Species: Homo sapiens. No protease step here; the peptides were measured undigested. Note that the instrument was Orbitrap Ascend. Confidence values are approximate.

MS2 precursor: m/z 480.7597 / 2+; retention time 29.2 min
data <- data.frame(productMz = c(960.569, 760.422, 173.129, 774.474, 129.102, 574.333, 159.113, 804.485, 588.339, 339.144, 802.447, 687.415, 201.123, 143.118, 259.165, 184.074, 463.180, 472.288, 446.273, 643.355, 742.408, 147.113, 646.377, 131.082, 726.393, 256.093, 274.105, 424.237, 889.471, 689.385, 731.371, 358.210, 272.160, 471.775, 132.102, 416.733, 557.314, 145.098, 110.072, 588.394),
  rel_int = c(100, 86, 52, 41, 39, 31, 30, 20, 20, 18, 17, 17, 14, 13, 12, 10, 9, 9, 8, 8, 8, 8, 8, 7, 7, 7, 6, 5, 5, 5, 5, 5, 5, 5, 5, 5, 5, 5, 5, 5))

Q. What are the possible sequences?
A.
  ASDIQARTV, 0.99

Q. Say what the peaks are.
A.
* 131.082 = a2
* 201.123 = y2-18
* 256.093 = b3-18
* 274.105 = b3
* 358.210 = y3-17
* 446.273 = y4
* 557.314 = y5-17
* 574.333 = y5
* 687.415 = y6
* 802.447 = y7
* 889.471 = y8

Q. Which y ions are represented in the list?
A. y4, y5, y6, y7 and y8.